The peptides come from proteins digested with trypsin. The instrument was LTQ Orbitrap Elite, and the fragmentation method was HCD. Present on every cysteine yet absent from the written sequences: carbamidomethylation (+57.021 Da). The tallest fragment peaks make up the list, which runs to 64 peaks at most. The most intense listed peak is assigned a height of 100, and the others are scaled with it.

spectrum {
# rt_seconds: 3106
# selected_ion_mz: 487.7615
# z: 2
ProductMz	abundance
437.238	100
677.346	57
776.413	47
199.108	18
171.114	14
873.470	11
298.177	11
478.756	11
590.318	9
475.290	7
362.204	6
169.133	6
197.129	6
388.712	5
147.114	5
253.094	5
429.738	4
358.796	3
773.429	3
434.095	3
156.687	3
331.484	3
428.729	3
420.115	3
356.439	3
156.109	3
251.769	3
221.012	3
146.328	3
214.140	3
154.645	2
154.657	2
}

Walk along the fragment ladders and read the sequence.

The precursor appears at m/z 487.7615 with charge 2+; its neutral mass is 973.508 Da.

Reading from the C-terminal end, the y series starts at water plus a proton (19.018):
y1 147.114: +128.096 = K
y3 362.204: +215.090 = a gap that fits N + T, or Q + S (order open)
y4 475.290: +113.086 = L/I
y5 590.318: +115.028 = D
y6 677.346: +87.028 = S
y7 776.413: +99.067 = V
y8 873.470: +97.057 = P
The last y ion falls 101.05 short of MH+, which corresponds to T

Series: b; read from: N-terminus; start: a proton (1.007):
b2 199.108: +198.101 = a gap that fits P + T (order open)
b3 298.177: +99.069 = V

Combined: TPVSDL[215.090]K. These steps give only the mass of each gap. Any L could be I.

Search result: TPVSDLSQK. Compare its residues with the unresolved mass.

Gap 215.090 -> SQ (215.091)
Total: 973.508 Da calculated, 973.508 Da from the precursor.

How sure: 99%
Fragment ions: y1 = 147.114 | PV-CO internal = 169.133 | a2 = 171.114 | PV internal = 197.129 | b2 = 199.108 | b3 = 298.177 | y3 = 362.204 | y7²⁺ = 388.712 | y8-NH3²⁺ = 428.729 | y8²⁺ = 437.238 | y4 = 475.290 | precursor-H2O²⁺ = 478.756 | y5 = 590.318 | y6 = 677.346 | y7 = 776.413 | y8 = 873.470